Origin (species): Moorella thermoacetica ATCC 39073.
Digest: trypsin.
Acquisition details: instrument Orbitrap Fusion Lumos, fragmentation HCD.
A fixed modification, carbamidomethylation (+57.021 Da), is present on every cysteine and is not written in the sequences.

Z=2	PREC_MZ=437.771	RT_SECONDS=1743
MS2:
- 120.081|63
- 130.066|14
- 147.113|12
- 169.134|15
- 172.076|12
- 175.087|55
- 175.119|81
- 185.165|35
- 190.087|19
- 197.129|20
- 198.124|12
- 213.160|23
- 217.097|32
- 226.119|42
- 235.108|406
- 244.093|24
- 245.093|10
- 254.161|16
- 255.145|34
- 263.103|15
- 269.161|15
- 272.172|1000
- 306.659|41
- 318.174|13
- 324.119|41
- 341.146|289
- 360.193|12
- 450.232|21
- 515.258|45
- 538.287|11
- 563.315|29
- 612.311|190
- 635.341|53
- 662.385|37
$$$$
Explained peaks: y1 175.119, y4 450.232, y5 563.315, y6 662.385, b2 213.160, a2 185.165
Putative IDs:
* VLVISTSR (fairly confident)
Matched intensity: 8%
Backbone bonds with an ion: 4 of 7